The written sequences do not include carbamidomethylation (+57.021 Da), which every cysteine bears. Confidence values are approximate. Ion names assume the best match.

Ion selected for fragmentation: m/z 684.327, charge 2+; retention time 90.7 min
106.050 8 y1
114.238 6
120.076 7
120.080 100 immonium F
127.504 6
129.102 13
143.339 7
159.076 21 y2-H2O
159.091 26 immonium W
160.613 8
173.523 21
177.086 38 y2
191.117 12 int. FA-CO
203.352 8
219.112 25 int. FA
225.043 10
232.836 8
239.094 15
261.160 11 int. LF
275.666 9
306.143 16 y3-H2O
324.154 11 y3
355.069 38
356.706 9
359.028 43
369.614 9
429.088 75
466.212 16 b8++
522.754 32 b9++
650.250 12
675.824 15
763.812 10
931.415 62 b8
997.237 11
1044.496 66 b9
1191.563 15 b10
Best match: KAADETWELFAS, 85%
Theoretical neutral mass: 1366.6405 Da | Bonds covered: 4 of 11 | Protein's organism: Equus caballus | Observed mass: 1366.639 Da | Cleavage: one end was not made by the enzyme

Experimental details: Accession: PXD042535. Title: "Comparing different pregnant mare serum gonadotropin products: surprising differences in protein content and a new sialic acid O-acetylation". Source organism: Equus caballus. The study compares the protein composition and the site-specific N-glycosylation of four commercial pregnant mare serum gonadotropin (equine chorionic gonadotropin) products by proteomics. Each product is one run, analysed for protein identification and glycopeptides. Experimental condition: material: pregnant mare serum gonadotropin product; product: company C. Enzymatic digestion was performed using trypsin. Measurements were performed with Q Exactive as the instrument.